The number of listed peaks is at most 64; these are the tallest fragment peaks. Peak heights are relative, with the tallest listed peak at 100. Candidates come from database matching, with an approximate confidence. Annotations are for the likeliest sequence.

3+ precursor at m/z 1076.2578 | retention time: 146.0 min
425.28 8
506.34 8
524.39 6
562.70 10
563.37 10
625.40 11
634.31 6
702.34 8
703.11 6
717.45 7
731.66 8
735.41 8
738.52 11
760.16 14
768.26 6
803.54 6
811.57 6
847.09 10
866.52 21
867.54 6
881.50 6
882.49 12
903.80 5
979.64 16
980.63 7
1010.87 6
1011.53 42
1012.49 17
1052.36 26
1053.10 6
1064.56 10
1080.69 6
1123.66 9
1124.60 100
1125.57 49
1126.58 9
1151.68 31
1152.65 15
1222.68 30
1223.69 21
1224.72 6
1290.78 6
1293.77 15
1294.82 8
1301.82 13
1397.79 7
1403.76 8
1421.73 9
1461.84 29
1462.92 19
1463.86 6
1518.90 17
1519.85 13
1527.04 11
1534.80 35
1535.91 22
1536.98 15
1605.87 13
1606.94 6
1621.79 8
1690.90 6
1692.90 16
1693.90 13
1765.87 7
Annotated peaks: y3 (425.28), y4 (524.39), y5 (625.40), y6 (738.52), y7 (866.52), y8 (979.64), y9 (1080.69), y10 (1151.68), y11 (1222.68), y12 (1293.77), y14 (1461.84), y14(2+) (731.66), y15 (1518.90), y15(2+) (760.16), y16 (1605.87), y16(2+) (803.54), y17 (1692.90), y17(2+) (847.09), y18(2+) (903.80), y21(2+) (1052.36), b2 (563.37), b3 (634.31), b4 (735.41), b5 (882.49), b6 (1011.53), b10 (1421.73), b11 (1534.80), b12 (1621.79), b12(2+) (811.57), b14 (1765.87), b23(2+) (1301.82), b27(2+) (1527.04), b4-H2O (717.45), b9-H2O (1290.78), b10-H2O (1403.76), b13-H2O (1690.90), b7 or b20(2+) (1124.60), y7 M+1 (867.54), y8 M+1 (980.63), b6 M+1 (1012.49), y10 M+1 (1152.65), y11 M+1 (1223.69), y12 M+1 (1294.82), y14 M+1 (1462.92), y15 M+1 (1519.85), b11 M+1 (1535.91), y16 M+1 (1606.94), y17 M+1 (1693.90)
Ranked matches:
1. [TMTpro]-EEATFELPSLLSSGPAAAATLQLTVLHR: 0.99
Modified residues: a TMTpro tag on the N-terminus
Calculated monoisotopic mass: 3225.7570 Da
Error: -1.7 ppm
Share of listed intensity explained: 81%
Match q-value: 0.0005
From protein: Rab11 family-interacting protein 1 (RAB11FIP1, Q6WKZ4)
Residues: 68-95
Protein's organism: Homo sapiens
Residues whose order the peaks leave open: E1-E2, P8-L10, P15-A16, L26-H27

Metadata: organism=Homo sapiens. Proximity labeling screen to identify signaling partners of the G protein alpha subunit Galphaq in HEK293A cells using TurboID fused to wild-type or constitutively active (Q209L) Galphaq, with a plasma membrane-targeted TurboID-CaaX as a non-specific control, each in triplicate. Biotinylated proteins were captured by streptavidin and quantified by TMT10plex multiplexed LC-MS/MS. Experimental condition: strain: HEK293A; material: cells; extract: streptavidin pulldown of biotinylated proteins; multiplexed conditions: Galphaq(Q209L)-TurboID, Galphaq(wild type)-TurboID, TurboID-CaaX control. Cleavage enzyme: trypsin. Which instrument and fragmentation? Orbitrap Fusion and CID. Fragment masses are of low resolution, good to about 0.5 m/z.